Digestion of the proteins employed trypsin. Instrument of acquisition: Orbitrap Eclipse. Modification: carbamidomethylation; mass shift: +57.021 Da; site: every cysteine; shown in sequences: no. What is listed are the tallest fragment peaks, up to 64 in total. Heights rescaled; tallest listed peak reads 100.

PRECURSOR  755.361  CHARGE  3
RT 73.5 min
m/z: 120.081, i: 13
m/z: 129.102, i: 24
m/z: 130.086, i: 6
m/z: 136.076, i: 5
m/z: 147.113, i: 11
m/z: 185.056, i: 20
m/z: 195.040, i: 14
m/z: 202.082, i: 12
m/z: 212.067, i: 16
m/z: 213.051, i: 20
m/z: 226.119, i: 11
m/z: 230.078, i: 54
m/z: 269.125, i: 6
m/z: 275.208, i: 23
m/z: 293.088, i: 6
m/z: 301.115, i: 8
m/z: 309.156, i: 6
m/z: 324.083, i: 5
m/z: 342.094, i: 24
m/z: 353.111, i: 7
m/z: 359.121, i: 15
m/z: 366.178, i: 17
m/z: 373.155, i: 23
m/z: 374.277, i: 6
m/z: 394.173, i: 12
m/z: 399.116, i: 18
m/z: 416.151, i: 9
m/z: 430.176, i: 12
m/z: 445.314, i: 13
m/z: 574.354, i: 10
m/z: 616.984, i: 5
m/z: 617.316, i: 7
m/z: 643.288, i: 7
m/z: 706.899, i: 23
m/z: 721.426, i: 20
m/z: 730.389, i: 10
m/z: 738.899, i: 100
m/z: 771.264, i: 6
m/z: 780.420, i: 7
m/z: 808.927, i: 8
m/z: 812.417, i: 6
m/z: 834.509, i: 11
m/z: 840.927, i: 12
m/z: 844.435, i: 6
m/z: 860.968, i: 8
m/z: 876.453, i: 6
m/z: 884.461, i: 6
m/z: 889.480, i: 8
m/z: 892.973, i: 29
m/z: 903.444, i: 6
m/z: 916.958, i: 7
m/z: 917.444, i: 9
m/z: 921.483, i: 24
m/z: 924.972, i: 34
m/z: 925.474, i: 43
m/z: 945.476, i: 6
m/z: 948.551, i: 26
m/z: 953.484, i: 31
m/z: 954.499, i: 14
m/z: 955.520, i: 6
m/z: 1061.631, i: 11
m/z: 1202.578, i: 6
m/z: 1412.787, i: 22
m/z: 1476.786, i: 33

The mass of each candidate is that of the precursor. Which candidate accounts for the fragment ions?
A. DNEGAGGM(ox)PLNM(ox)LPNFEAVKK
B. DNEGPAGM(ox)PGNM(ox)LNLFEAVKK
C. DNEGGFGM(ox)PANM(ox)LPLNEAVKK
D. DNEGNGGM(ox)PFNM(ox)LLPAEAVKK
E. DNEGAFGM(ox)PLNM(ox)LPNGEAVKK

The peptide is DNEGPAGM(ox)PGNM(ox)LNLFEAVKK (B). Matched ions (b and y): 10 for A, 18 for B, 9 for C, 9 for D and 9 for E.

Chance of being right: 99%
Explained peaks: 120.08 = imm. F, 129.10 = y1-H2O, 130.09 = y1-NH3, 147.11 = y1, 202.08 = a2, 212.07 = b2-H2O, 213.05 = b2-NH3, 226.12 = GPA internal, 230.08 = b2, 269.13 = PGN internal, 275.21 = y2, 301.12 = NEG internal, 342.09 = b3-NH3, 359.12 = b3, 373.16 = PAGM(ox) internal, 374.28 = y3, 399.12 = b4-NH3, 445.31 = y4, 574.35 = y5, 643.29 = PGNM(ox)LN internal, 706.90 = y13-CH4SO^2, 721.43 = y6, 730.39 = y13-NH3^2, 738.90 = y13^2, 771.26 = b8-NH3, 780.42 = y14-CH4SO^2, 808.93 = y15-CH4SO^2, 812.42 = y14^2, 834.51 = y7, 840.93 = y15^2, 876.45 = y16^2, 892.97 = y17-CH4SO^2, 921.48 = y18-CH4SO^2, 924.97 = y17^2, 925.47 = y17^2 iso1, 948.55 = y8, 953.48 = y18^2, 1061.63 = y9, 1412.79 = y13-CH4SO, 1476.79 = y13